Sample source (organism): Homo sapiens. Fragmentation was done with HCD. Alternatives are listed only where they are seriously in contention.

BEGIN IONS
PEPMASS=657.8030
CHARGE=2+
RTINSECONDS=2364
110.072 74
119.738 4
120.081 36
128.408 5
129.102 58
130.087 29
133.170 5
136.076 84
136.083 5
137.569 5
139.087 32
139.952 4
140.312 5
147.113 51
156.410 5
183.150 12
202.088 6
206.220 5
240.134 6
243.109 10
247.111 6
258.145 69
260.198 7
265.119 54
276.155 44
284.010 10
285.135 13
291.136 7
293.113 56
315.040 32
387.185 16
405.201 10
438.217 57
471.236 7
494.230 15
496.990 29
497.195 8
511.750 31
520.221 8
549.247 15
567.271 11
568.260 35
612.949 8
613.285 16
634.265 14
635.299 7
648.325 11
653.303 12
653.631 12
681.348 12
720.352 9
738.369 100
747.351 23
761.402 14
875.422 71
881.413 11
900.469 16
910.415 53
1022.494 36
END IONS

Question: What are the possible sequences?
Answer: {"YEFHGLYEEK": "99%"}

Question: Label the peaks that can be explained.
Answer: 738.37 y_6, 136.08 immonium Y, 110.07 immonium H, 875.42 y_7, 258.15 y_2-H2O, 129.10 y_1-H2O, 438.22 y_7²⁺, 293.11 b_2, 265.12 a_2, 910.42 b_7, 147.11 y_1, 276.16 y_2, 120.08 immonium F, 1022.49 y_8, 568.26 y_4, 511.75 y_8²⁺, 130.09 y_1-NH3, 747.35 b_6, 387.19 y_3-H2O, 634.27 b_5, 285.14 int. FH, 681.35 y_5, 567.27 y_9-H2O²⁺, 405.20 y_3, 720.35 y_6-H2O, 520.22 b_8²⁺, 471.24 int. HGLY

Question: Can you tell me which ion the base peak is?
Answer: m/z 738.369 corresponds to y_6, i.e. the last 6 residues (GLYEEK), charge 1+.